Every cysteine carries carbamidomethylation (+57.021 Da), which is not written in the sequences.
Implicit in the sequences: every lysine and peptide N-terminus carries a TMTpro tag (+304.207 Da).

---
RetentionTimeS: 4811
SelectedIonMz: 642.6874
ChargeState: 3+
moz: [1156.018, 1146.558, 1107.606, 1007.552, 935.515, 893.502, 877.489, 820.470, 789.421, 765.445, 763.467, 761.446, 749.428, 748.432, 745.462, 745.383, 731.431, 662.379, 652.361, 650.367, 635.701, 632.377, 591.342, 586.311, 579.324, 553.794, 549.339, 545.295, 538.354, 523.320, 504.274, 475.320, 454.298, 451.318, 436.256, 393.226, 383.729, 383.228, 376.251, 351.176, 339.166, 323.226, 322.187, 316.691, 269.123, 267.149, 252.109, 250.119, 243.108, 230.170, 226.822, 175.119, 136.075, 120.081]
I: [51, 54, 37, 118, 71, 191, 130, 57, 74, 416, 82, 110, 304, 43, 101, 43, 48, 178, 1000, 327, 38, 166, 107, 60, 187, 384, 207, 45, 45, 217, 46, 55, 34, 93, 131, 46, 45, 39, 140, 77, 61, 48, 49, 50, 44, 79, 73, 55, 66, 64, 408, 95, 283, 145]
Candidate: MITIDGNGAVASVAFR (firm, 99%)
Mods: only the fixed ones; Molecular formula: C78[13C]7H141N21[15N]2O25S; Calculated mass: 1925.0365 Da; Cleavages seen: 12 of 15; Neutral mass: 1925.040 Da; Order not shown by the fragments: T3-I4, D5-G6, S12-V13
Identified fragments: 175.119 is y1+, 322.187 is y2+, 393.226 is y3+, 579.324 is y5+, 650.367 is y6+, 749.428 is y7+, 820.470 is y8+, 877.489 is y9+, 436.256 is b1+, 549.339 is b2+, 763.467 is b4+, 935.515 is b6+, 731.431 is y7-H2O+, 1146.558 is y12-NH3+, 632.377 is b3-H2O+, 745.462 is b4-H2O+, 243.108 is internal NGA, 120.081 is immonium F

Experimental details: enzyme=trypsin. MS used: Orbitrap Fusion Lumos.